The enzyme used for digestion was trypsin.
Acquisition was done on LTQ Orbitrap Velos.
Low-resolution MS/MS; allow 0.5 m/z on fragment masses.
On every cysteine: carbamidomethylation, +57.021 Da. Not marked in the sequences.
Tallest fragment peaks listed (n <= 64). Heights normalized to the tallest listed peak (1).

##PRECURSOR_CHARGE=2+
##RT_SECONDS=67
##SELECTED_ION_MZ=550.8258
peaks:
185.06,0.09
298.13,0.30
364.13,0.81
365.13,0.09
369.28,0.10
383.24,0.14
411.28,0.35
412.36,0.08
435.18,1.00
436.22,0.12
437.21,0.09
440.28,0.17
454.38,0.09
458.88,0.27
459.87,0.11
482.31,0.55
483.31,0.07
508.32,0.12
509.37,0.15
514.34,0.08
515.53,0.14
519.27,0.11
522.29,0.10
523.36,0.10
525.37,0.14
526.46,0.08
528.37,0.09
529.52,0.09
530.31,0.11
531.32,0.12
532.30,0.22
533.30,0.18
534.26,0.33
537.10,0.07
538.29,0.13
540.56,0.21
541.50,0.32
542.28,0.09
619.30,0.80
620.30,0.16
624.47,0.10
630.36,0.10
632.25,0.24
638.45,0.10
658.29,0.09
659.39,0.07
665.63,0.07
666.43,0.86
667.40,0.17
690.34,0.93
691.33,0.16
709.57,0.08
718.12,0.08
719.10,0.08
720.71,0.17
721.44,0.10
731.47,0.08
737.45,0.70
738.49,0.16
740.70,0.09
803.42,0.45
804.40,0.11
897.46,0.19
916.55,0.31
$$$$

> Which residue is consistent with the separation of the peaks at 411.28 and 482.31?
The distance between the peaks is 71.03, which fits the residue mass of alanine (A), 71.04.

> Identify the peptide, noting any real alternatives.
ALLLAALACGK (confidence 0.99)

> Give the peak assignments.
435.18 [y4]; 690.34 [y7]; 666.43 [b7]; 364.13 [y3]; 619.30 [y6]; 737.45 [b8]; 482.31 [b5]; 803.42 [y8]; 411.28 [b4]; 541.50 [p-H2O^2]; 916.55 [y9]; 298.13 [b3]; 458.88 [y9^2]; 897.46 [b9]; 667.40 [b7 iso1]; 738.49 [b8 iso1]; 620.30 [y6 iso1]; 691.33 [y7 iso1]; 525.37 [a6]; 515.53 [y10^2]; 383.24 [a4]; 436.22 [y4 iso1]; 804.40 [y8 iso1]; 638.45 [a7]; 185.06 [b2]; 365.13 [y3 iso1]; 412.36 [b4 iso1]; 483.31 [b5 iso1]

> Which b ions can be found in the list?
b2, b3, b4, b5, b7, b8 and b9.

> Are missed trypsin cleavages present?
No site was missed.

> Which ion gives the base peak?
Assignment for m/z 435.18: y4, i.e. the last 4 residues (ACGK), charge 1+.